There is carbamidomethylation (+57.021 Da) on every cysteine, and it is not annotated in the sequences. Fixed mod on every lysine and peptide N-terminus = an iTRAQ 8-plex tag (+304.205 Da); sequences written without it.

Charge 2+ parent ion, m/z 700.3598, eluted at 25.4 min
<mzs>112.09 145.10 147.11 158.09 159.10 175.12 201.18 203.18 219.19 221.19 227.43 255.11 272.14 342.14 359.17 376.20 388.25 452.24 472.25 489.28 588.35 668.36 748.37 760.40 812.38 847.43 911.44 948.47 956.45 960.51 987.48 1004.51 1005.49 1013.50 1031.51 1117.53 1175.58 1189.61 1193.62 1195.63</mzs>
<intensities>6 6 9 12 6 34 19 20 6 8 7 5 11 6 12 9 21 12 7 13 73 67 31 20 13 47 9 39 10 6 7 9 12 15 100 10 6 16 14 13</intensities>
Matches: {"M[Oxidation]TSGDVLSNR": 0.99}
Formula: C49[13C]7H98N17[15N]O21S
Monoisotopic mass: 1398.7080 Da
Precursor mass error: -2.1 ppm
Intensity explained: 51%
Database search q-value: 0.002
Neutral mass: 1398.705 Da
Residues the ladder does not order: G4-D5, S8-N9
Ion assignments: y1 at 175.12, y3 at 376.20, y4 at 489.28, y5 at 588.35, y7 at 760.40, y8 at 847.43, y9 at 948.47, b1 at 452.24, b5 at 812.38, b6 at 911.44, y1-NH3 at 158.09, y2-NH3 at 272.14, y3-NH3 at 359.17, y4-NH3 at 472.25, prec-CH4SO^2 at 668.36, R-NH3 immonium at 112.09

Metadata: Source species: Capra hircus. Recorded for this sample: strain: Anhui white goat; material: ovary; itraq mix: prepubertal and pubertal ovaries. Proteins were proteolysed with trypsin. These spectra were measured on Q Exactive HF.